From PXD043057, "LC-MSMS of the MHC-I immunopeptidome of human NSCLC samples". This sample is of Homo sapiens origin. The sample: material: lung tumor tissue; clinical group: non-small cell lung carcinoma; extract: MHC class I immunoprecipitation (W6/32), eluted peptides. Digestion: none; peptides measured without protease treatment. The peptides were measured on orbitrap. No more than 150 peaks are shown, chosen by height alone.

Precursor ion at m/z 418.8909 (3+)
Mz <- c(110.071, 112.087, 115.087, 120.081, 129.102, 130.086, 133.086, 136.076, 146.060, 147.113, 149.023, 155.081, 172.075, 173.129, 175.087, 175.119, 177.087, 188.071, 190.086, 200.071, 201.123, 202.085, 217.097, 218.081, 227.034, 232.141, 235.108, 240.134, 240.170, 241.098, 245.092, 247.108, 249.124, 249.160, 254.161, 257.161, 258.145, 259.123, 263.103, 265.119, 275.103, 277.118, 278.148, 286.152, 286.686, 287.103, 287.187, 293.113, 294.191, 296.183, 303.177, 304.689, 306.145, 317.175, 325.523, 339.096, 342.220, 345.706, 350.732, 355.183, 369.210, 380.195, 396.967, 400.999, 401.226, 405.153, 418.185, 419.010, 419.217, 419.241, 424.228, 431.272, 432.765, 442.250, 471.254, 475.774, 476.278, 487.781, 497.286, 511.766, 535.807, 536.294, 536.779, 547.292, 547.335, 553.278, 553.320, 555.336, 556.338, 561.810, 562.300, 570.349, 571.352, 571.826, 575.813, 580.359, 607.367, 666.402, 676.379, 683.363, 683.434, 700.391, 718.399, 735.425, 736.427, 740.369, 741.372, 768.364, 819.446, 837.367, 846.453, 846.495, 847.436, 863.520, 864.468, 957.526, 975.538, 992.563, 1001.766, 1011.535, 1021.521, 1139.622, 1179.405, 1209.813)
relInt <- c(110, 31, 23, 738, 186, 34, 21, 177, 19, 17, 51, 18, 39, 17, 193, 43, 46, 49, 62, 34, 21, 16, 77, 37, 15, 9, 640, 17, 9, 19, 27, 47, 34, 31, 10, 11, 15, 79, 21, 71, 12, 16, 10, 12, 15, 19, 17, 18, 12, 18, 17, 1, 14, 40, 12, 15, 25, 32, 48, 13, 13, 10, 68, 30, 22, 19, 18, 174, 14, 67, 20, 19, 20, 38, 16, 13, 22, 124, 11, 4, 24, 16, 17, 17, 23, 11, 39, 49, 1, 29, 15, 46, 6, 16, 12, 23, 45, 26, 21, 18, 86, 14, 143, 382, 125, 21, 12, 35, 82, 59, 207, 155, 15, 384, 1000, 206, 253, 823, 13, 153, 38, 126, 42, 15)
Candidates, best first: {"DFEYIRRQK": "99%"}
Monoisotopic mass: 1253.6517 Da | Precursor error: -0.6 ppm | Measured neutral mass: 1253.651 Da
Ion assignments: 112.087 -> Imm-R-NH3 | 120.081 -> Imm-F | 129.102 -> y1-H2O | 130.086 -> y1-NH3 | 136.076 -> Imm-Y | 147.113 -> y1 | 235.108 -> a2 | 245.092 -> b2-H2O | 249.124 -> int. FE-CO | 257.161 -> y2-H2O | 258.145 -> y2-NH3 | 263.103 -> b2 | 265.119 -> int. EY-CO | 275.103 -> int. EY-H2O | 277.118 -> int. FE | 293.113 -> int. EY | 294.191 -> y4^2 | 342.220 -> y5-NH3^2 | 350.732 -> y5^2 | 431.272 -> y3 | 487.781 -> y7-H2O^2 | 561.810 -> y8-NH3^2 | 562.300 -> int. EYIR | 570.349 -> y4-NH3 | 571.352 -> y4-NH3+i | 683.434 -> y5-NH3 | 846.495 -> y6-NH3 | 863.520 -> y6 | 975.538 -> y7-NH3 | 992.563 -> y7 | 1139.622 -> y8